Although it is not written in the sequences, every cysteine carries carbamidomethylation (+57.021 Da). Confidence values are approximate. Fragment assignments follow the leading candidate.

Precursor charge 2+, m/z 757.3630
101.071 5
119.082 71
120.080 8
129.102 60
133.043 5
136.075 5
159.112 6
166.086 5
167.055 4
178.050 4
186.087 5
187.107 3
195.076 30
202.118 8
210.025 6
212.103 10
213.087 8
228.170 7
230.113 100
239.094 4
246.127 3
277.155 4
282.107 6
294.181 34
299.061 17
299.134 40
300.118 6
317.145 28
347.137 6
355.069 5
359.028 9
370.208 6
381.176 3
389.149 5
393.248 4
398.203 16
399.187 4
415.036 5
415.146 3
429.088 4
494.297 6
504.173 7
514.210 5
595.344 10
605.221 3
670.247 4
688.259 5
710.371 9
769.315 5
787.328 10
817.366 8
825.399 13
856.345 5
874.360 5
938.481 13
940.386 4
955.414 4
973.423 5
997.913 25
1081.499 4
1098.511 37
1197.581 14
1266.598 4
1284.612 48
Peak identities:
- y(1), 166.09
- y(2), 294.18
- y(3), 393.25
- y(4), 494.30
- y(5), 595.34
- y(6), 710.37
- y(7), 825.40
- y(8), 938.48
- y(9), 1098.51
- y(10), 1197.58
- y(11), 1284.61
- b(2), 230.11
- b(3), 317.15
- y(2)-17, 277.16
- y(11)-18, 1266.60
- b(2)-18, 212.10
- b(2)-17, 213.09
- b(3)-18, 299.13
- b(3)-17, 300.12
- b(4)-18, 398.20
- b(4)-17, 399.19
- b(7)-17, 787.33
- a(2), 202.12
- SV-28 internal, 159.11
- SV internal, 187.11
- VK internal, 228.17
- SVC internal, 347.14
- CLD internal, 389.15
- CLDD internal, 504.17
- immonium Q, 101.07
- immonium F, 120.08
- immonium C(cam), 133.04
Peptide matches:
- TQSVCLDDTTVKF [99%]
Modified residues: only the fixed ones | Molecular formula: C64H104N16O24S | Calculated monoisotopic mass: 1512.7130 Da | Precursor error: -1.0 ppm | Bonds covered: 11 of 12 | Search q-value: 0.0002 | Source protein: Ras-related protein Rab-5B (RAB5B, P61020) | Residues: 59-71 | Protein's organism: Homo sapiens | Precursor neutral mass: 1512.711 Da | Order not fixed by the main ion series: T1-Q2

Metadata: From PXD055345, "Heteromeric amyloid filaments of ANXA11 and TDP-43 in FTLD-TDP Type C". The sample analysed here came from Homo sapiens. The sample: material: prefrontal cortex, sarkosyl-insoluble filament extract; clinical group: FTLD-TDP type C; extract: sarkosyl-insoluble, chymotrypsin digest; fraction: 2. The peptides result from digestion with chymotrypsin. Instrument: Q Exactive Plus, HCD.